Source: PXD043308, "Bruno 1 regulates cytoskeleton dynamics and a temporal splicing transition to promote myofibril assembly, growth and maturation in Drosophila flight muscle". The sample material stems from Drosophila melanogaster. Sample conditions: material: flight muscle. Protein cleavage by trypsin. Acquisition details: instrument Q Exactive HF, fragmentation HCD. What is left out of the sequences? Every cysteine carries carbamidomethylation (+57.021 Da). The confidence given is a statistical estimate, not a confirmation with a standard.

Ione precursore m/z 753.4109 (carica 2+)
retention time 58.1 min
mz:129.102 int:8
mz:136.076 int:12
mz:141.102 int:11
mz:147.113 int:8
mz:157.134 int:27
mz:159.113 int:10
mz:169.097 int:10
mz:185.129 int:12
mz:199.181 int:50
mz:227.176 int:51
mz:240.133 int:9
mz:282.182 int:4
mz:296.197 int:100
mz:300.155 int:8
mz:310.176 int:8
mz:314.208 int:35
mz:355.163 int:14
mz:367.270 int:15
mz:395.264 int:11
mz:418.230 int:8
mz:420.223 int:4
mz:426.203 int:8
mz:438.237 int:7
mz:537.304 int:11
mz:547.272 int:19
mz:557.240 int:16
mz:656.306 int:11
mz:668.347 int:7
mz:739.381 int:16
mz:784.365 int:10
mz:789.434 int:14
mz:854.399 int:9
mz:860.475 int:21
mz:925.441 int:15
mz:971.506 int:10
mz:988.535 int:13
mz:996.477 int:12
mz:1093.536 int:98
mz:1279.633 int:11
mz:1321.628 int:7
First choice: LLSVPAADAMVQYK (very likely)
PTMs: none; Formula: C68H112N16O20S; Monoisotopic mass: 1504.7960 Da; Explained intensity: 76%; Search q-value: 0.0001; Residues the ladder does not order: none
Matched peaks: b3-H2O (296.197), y10 (1093.536), b2 (227.176), a2 (199.181), b3 (314.208), y10++ (547.272), y6 (739.381), int(PAADAM) (557.240), y8 (925.441), int(PAAD) (355.163), imm. Y (136.076), y9 (996.477), int(PA-CO) (141.102), y4 (537.304), b4-H2O (395.264), y12 (1279.633), int(PA) (169.097), int(PAA) (240.133), y7 (854.399), y1-H2O (129.102), y1 (147.113), y2 (310.176), y3 (438.237), y5 (668.347), y3-H2O (420.223)